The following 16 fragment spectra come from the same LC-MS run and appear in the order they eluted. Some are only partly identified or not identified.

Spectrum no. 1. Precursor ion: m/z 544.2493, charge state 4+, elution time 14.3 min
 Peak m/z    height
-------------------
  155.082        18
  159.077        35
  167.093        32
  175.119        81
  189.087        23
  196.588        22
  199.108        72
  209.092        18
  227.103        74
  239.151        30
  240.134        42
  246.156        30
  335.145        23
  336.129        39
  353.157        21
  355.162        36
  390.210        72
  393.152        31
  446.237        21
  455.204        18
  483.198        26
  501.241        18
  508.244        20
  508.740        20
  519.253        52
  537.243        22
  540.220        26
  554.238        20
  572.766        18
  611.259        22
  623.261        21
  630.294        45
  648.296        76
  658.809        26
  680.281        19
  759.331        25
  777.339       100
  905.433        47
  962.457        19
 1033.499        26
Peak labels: 175.119 [y1 +R]; 390.210 [y3 +SQ]; 519.253 [y4 +E]; 648.296 [y5 +E]; 777.339 [y6 +E]; 905.433 [y7 +K]; 1033.499 [y8 +Q]; 658.809 [y10^2 +PE(cam)]; 353.157 [b3 +QSH]; 501.241 [y4-H2O]; 759.331 [y6-H2O]; 508.244 [y8-H2O^2]; 508.740 [y8-NH3^2]; 335.145 [b3-H2O]; 336.129 [b3-NH3]; 483.198 [b4-NH3]; 554.238 [b5-NH3]; 159.077 [internal AS]; 199.108 [internal EP-CO]; 209.092 [internal EP-H2O]; 227.103 [internal EP]
Possible sequences:
1) QSHFASAEPE(cam)QKEEESQR, 0.25
2) QSHFASAE(cam)PEQKEEESQR, 0.20
3) QSHFASAEPEQK(cam)EEESQR, 0.20
Same sequence; the site is what is uncertain.
Observed mass: 2172.968 Da

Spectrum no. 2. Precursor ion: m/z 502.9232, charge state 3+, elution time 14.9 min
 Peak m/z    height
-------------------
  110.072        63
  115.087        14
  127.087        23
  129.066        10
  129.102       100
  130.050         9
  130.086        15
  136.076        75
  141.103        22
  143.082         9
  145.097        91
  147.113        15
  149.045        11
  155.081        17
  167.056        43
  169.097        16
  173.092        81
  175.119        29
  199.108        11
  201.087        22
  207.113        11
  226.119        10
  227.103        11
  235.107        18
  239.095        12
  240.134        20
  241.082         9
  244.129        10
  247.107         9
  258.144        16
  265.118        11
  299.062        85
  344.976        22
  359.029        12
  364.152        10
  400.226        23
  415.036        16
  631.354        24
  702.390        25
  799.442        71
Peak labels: 175.119 [y1 +R]; 631.354 [y5]; 702.390 [y6 +A]; 799.442 [y7 +P]; 400.226 [y7^2]; 173.092 [b2 +TA]; 244.129 [b3 +A]; 155.081 [b2-H2O]; 226.119 [b3-H2O]; 145.097 [a2]; 115.087 [internal AA-CO]; 141.103 [internal PA-CO]; 143.082 [internal AA]; 169.097 [internal PA]; 199.108 [internal TP]; 201.087 [internal AE]; 207.113 [internal YA-CO]; 235.107 [internal YA]; 240.134 [internal PAA]; 364.152 [internal AEY]; 136.076 [imm(Y)]
Possible sequences:
1) TAAEYATPAAEK(cam)AR, 0.30
2) TAAEYATPAAE(cam)KAR, 0.05
Same sequence; the site is what is uncertain.
Observed mass: 1505.748 Da

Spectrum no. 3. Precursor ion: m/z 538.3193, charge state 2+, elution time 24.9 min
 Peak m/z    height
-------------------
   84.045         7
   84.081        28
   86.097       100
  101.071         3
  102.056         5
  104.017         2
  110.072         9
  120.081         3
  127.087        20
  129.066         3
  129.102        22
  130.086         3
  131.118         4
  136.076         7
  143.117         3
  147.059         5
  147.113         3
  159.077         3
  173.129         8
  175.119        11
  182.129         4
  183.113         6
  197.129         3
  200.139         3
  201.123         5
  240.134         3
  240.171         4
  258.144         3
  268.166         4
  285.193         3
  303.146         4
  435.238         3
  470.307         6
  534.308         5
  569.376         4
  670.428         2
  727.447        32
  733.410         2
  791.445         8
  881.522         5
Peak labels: 175.119 [y1 +R]; 435.238 [y3 +LM(ox)]; 534.308 [y4 +V]; 791.445 [y7 +GTV]; 285.193 [b2 +(carb)-IK]; 470.307 [y4-CH4SO]; 569.376 [y5-CH4SO]; 670.428 [y6-CH4SO]; 727.447 [y7-CH4SO]; 268.166 [b2-NH3]; 129.102 [a1]; 159.077 [internal GT]; 173.129 [internal TV-CO]; 183.113 [internal TV-H2O]; 201.123 [internal TV]; 240.134 [internal GTV-H2O]; 258.144 [internal GTV]; 84.081 [imm(K-NH3)]; 86.097 [imm(L/I)]
Possible sequences:
1) (carb)-IKGTVVLM(ox)R, 0.20
2) IK(carb)GTVVLM(ox)R, 0.15
Same sequence; the site is what is uncertain.
Observed mass: 1074.624 Da

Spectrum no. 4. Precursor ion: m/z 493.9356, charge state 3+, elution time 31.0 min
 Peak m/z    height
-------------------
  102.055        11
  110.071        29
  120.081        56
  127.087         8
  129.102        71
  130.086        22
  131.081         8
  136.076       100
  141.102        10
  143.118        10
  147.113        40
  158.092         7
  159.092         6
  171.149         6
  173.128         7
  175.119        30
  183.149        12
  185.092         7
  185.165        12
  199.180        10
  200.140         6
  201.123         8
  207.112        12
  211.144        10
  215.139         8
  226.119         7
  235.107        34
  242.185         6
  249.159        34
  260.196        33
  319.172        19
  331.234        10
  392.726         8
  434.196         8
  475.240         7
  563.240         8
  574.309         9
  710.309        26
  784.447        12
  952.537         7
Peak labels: 175.119 [y1 +R]; 475.240 [y3 +HY]; 574.309 [y4 +V]; 784.447 [y6 +PL]; 392.726 [y6^2]; 952.537 [y8 +PA]; 211.144 [b2 +LP]; 158.092 [y1-NH3]; 183.149 [a2]; 102.055 [imm(E)]; 110.071 [imm(H)]; 136.076 [imm(Y)]
Possible sequences:
1) LPSETPAPLVHYR, 0.99
Bond coverage: 6 of 12; Observed mass: 1478.785 Da; Termini: one end was not made by the enzyme

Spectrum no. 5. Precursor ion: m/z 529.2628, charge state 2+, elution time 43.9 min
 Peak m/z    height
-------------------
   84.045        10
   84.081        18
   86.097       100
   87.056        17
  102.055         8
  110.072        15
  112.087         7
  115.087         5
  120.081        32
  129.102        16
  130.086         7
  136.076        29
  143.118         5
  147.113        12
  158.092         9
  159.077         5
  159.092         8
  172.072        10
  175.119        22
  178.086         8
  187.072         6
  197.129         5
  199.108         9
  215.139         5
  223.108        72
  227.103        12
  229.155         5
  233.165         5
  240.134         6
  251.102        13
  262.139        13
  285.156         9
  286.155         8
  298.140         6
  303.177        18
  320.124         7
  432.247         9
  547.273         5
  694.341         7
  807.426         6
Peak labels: 147.113 [y1 +K]; 262.139 [y2 +D]; 432.247 [y4 +GL]; 547.273 [y5 +D]; 694.341 [y6 +F]; 807.426 [y7 +L]; 251.102 [b2 +SY]; 129.102 [y1-H2O]; 130.086 [y1-NH3]; 223.108 [a2]; 320.124 [internal FDG]; 84.081 [imm(K-NH3)]; 86.097 [imm(L/I)]; 120.081 [imm(F)]; 136.076 [imm(Y)]
Possible sequences:
1) SYLFDGLDK, 0.99
Bond coverage: 6 of 8; Observed mass: 1056.511 Da; Termini: one end was not made by the enzyme

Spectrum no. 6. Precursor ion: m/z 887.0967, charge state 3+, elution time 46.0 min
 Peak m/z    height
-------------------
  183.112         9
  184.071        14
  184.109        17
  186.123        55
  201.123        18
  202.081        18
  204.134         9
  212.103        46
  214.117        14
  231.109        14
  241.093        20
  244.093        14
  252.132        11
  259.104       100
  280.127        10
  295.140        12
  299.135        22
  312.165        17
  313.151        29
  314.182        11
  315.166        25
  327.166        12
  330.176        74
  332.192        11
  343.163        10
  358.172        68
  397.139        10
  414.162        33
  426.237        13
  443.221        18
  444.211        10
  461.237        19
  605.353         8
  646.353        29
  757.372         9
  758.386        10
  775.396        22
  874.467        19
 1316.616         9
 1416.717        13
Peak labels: 204.134 [y2 +GK]; 332.192 [y3 +Q]; 461.237 [y4 +E]; 646.353 [y5 +K(cam)]; 775.396 [y6 +E]; 874.467 [y7 +V]; 1416.717 [y12]; 259.104 [b3 +GSN]; 358.172 [b4 +V]; 186.123 [y2-H2O]; 314.182 [y3-H2O]; 315.166 [y3-NH3]; 443.221 [y4-H2O]; 444.211 [y4-NH3]; 241.093 [b3-H2O]; 231.109 [a3]; 330.176 [a4]; 183.112 [internal TV-H2O]; 184.071 [internal SN-H2O]; 184.109 [internal PN-CO]; 201.123 [internal TV]; 202.081 [internal SN]; 212.103 [internal PN]; 214.117 [internal NV]; 244.093 [internal EN]; 299.135 [internal PNS]; 343.163 [internal VEN]; 414.162 [internal PNSD]
Possible sequences:
1) GSNVIPNSDETETVENVVEK(cam)EQGK, 0.40
Observed mass: 2658.268 Da

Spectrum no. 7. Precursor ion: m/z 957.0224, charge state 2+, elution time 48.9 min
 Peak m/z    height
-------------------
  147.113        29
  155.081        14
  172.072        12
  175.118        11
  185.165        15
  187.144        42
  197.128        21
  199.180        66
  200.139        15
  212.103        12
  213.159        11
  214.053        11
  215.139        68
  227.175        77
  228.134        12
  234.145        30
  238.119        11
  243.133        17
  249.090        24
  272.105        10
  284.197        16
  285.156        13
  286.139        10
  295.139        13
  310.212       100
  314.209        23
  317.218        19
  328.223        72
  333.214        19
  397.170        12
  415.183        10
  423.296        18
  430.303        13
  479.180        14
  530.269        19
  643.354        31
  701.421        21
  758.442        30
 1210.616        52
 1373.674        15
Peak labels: 147.113 [y1 +K]; 234.145 [y2 +S]; 333.214 [y3 +V]; 701.421 [y7]; 758.442 [y8 +G]; 1373.674 [y14]; 227.175 [b2 +II]; 328.223 [b3 +T]; 310.212 [b3-H2O]; 423.296 [b4-H2O]; 199.180 [a2]; 155.081 [internal GP]; 185.165 [internal LV-CO]; 187.144 [internal IT-CO]; 197.128 [internal IT-H2O]; 212.103 [internal GGP]; 213.159 [internal LV]; 215.139 [internal IT]; 272.105 [internal PC(pam)]; 314.209 [internal TLV]
Possible sequences:
1) IITLVGGPC(pam)TEGPGTIVSK, 0.35
Observed mass: 1912.030 Da

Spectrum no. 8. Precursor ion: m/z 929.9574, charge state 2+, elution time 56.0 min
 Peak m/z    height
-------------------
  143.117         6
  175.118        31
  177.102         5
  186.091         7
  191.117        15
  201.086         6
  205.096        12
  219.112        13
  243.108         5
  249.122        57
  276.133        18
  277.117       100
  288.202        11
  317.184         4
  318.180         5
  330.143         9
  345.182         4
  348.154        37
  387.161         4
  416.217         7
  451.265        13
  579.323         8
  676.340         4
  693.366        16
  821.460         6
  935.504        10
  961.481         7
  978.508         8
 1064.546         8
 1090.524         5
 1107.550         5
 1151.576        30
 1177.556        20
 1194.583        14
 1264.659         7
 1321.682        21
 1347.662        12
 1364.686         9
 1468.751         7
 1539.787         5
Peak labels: no ion series assigned
Possible sequences: no confident match
Observed mass: 1857.900 Da

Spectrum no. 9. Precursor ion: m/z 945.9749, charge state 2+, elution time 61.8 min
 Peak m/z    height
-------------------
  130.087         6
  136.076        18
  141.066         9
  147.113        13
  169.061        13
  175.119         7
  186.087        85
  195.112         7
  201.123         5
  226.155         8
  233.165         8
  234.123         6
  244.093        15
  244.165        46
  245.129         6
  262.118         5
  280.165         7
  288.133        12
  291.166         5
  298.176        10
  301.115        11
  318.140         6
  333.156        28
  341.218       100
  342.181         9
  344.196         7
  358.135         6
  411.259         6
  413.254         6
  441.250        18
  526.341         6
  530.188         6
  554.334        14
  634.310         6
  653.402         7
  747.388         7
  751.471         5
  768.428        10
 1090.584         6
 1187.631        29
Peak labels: 147.113 [y1 +K]; 244.165 [y2 +P]; 341.218 [y3 +P]; 751.471 [y7]; 186.087 [b2 +AN]; 333.156 [b3 +F]; 130.087 [y1-NH3]; 226.155 [y2-H2O]; 169.061 [b2-NH3]; 195.112 [internal PP]; 201.123 [internal LS]; 234.123 [internal NF-CO]; 262.118 [internal NF]; 280.165 [internal PSL-H2O]; 298.176 [internal PSL]; 411.259 [internal PSLI]
Possible sequences:
1) ANFLSSEDFEPSLIPPK, 0.80
Observed mass: 1889.935 Da

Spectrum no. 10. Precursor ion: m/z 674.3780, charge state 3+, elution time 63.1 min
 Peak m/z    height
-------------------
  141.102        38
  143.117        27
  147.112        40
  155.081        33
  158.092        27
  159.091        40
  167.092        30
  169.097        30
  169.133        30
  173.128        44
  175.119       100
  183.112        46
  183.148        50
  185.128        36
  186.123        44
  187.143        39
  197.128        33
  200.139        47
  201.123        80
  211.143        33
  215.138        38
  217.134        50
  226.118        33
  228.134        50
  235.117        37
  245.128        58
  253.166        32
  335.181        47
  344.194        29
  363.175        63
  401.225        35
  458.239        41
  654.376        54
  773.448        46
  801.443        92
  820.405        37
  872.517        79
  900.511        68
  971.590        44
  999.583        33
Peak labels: 654.376 [b6]; 801.443 [b7 +F]; 401.225 [b7^2]; 900.511 [b8 +V]; 999.583 [b9 +V]; 185.128 [y2-H2O]; 253.166 [b2-NH3]; 175.119 [b3-H2O^2]; 773.448 [a7]; 872.517 [a8]; 971.590 [a9]; 226.118 [internal PAG]; 344.194 [internal PFV]; 363.175 [internal PAGH]; 458.239 [internal PFVN]
Possible sequences:
1) LRPGVMFVVPAGHPFVNIA, 0.60
Observed mass: 2020.112 Da

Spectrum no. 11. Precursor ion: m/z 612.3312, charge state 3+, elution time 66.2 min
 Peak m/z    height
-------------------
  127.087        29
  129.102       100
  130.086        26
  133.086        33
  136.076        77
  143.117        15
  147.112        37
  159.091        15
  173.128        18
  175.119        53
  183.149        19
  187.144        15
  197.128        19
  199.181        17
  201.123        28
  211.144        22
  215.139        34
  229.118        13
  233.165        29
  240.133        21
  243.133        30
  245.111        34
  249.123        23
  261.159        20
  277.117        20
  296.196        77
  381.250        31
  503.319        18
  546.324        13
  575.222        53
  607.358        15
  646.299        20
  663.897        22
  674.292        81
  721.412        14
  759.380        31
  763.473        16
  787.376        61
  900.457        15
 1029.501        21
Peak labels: 147.112 [y1 +K]; 546.324 [y4 +EK(carb)V]; 575.222 [b4]; 674.292 [b5 +V]; 787.376 [b6 +L]; 900.457 [b7 +L]; 1029.501 [b8 +E]; 129.102 [y1-H2O]; 130.086 [y1-NH3]; 646.299 [a5]; 759.380 [a6]
Possible sequences:
1) RC(cam)EEVLLEFIEK(carb)VK, 0.85
Bond coverage: 7 of 13; Observed mass: 1833.972 Da

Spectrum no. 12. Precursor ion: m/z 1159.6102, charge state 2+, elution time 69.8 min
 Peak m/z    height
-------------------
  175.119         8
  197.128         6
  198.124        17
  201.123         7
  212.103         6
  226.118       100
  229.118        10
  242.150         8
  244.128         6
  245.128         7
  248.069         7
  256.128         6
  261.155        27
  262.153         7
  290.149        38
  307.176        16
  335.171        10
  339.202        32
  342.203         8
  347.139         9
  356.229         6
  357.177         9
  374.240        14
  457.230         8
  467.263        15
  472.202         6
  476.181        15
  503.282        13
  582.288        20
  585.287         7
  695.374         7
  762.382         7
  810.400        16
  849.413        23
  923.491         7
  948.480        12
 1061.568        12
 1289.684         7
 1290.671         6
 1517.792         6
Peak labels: 261.155 [y2 +NK]; 374.240 [y3 +I]; 503.282 [y4 +E]; 762.382 [y6 +C(cam)V]; 849.413 [y7 +S]; 948.480 [y8 +V]; 1061.568 [y9 +L]; 1289.684 [y11 +DI]; 1517.792 [y13 +DL]; 335.171 [b2 +K(carb)Y]; 244.128 [y2-NH3]; 356.229 [y3-H2O]; 307.176 [a2]; 339.202 [internal PQL]; 342.203 [internal LDI]; 347.139 [internal VSC(cam)]; 357.177 [internal LQD]; 457.230 [internal DLDI]; 467.263 [internal PQLQ]; 472.202 [internal QDLD]; 476.181 [internal SC(cam)VE]; 582.288 [internal PQLQD]; 695.374 [internal PQLQDL]
Possible sequences:
1) K(carb)YPQLQDLDILVSC(cam)VEINK, 0.80
2) (carb)-KYPQLQDLDILVSC(cam)VEINK, 0.10
Same sequence; the site is what is uncertain.
Observed mass: 2317.206 Da

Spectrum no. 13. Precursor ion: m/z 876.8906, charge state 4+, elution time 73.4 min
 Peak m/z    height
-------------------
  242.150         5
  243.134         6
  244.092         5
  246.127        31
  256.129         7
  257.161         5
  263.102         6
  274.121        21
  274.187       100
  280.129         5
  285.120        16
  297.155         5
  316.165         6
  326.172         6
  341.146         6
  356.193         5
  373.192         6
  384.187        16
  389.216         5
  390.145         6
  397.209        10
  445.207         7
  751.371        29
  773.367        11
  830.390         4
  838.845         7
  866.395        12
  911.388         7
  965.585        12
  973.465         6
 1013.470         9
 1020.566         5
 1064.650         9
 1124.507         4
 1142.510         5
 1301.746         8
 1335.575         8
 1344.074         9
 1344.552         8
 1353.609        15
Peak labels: 274.187 [y2 +VR]; 389.216 [y3 +D]; 751.371 [y6 +SFQ]; 866.395 [y7 +D]; 1013.470 [y8 +F]; 1142.510 [y9 +E]; 1353.609 [y11 +PN]; 257.161 [y2-NH3]; 1124.507 [y9-H2O]; 256.129 [b3-H2O]; 384.187 [b4-H2O]; 244.092 [internal NE]; 263.102 [internal FD]; 316.165 [internal PAF]; 341.146 [internal PNE]; 373.192 [internal C(cam)VI]
Possible sequences:
1) SVSQC(cam)VIPAFESAFDLNFTPNEFDSFQDVR, carrying a calcium ion in place of two protons (+37.947 Da) at an undetermined site, 0.40
Observed mass: 3503.533 Da

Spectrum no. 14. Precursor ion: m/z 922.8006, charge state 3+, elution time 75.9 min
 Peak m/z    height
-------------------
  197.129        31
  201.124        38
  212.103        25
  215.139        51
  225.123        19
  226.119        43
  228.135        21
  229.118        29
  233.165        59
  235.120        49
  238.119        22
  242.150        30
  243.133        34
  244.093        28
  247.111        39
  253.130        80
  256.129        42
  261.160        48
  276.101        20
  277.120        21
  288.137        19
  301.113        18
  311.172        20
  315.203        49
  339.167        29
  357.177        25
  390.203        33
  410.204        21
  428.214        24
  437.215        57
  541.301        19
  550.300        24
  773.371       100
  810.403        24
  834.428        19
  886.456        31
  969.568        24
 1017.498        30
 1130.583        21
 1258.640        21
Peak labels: 253.130 [y2 +PH]; 437.215 [y4 +PS]; 550.300 [y5 +L]; 834.428 [y7 +FH]; 247.111 [b2 +VM(ox)]; 235.120 [y2-H2O]; 311.172 [b3-CH4SO]
Possible sequences:
1) VM(ox)QTWLPASTALLEMMIFHLPSPH, 0.45
2) VMQTWLPASTALLEM(ox)MIFHLPSPH, 0.10
3) VMQTWLPASTALLEMM(ox)IFHLPSPH, 0.05
Same sequence; the site is what is uncertain.
Observed mass: 2765.380 Da

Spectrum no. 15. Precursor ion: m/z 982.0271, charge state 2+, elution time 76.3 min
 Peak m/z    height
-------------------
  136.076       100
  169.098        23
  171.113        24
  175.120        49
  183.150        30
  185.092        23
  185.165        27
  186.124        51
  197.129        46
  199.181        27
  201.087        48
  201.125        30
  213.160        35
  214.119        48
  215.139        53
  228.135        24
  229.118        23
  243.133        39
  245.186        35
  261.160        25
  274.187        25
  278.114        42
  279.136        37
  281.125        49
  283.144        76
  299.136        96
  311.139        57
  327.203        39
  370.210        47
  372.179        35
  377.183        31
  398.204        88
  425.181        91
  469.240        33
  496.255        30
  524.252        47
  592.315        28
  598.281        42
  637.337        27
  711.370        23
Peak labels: 245.186 [y2 +LL]; 311.139 [b2 +FY]; 425.181 [b3 +N]; 524.252 [b4 +V]; 637.337 [b5 +L]; 283.144 [a2]; 496.255 [a4]; 281.125 [internal PSN-H2O]; 299.136 [internal PSN]; 327.203 [internal NVL]; 372.179 [internal IEE]; 377.183 [internal YNV]; 398.204 [internal PSNV]; 469.240 [internal PSNVA]; 598.281 [internal PSNVAE]; 136.076 [imm(Y)]
Possible sequences:
1) FYNVLIEELPSNVAELL, 0.30
2) FYNVIIEELPSNVAELL, 0.30
These differ only by I and L, which have the same mass.
Observed mass: 1962.040 Da

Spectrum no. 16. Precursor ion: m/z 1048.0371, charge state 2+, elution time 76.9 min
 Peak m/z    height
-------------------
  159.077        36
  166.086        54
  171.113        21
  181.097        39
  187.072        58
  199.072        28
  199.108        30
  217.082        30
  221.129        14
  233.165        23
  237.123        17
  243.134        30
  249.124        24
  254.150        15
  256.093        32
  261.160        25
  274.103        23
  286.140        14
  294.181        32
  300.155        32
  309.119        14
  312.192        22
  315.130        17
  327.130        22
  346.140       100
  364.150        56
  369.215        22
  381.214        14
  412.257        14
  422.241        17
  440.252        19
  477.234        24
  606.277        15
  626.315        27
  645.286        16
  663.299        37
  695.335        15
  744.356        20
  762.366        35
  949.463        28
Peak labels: 166.086 [y1 +F]; 237.123 [y2 +A]; 949.463 [y10]; 217.082 [b2 +DT]; 364.150 [b3 +F]; 477.234 [b4 +L]; 606.277 [b5 +E]; 663.299 [b6 +G]; 762.366 [b7 +V]; 199.072 [b2-H2O]; 346.140 [b3-H2O]; 645.286 [b6-H2O]; 744.356 [b7-H2O]; 159.077 [internal AS]; 171.113 [internal LG]; 181.097 [internal PT-H2O]; 187.072 [internal EG]; 199.108 [internal PT]; 221.129 [internal TF-CO]; 233.165 [internal FL-CO]; 243.134 [internal LE]; 249.124 [internal TF]; 256.093 [internal GES-H2O]; 261.160 [internal FL]; 274.103 [internal GES]; 286.140 [internal EGV]; 294.181 [internal LPT-H2O]; 300.155 [internal LEG]; 312.192 [internal LPT]; 315.130 [internal GAGE]; 369.215 [internal ASLP]; 440.252 [internal PTLGA]
Possible sequences:
1) DTFLEGVLASLPTLGAGESAF, 0.90
Bond coverage: 9 of 20; Observed mass: 2094.060 Da; Termini: one end was not made by the enzyme

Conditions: Enzyme used for proteolysis: trypsin. MS2 fragmentation method: HCD.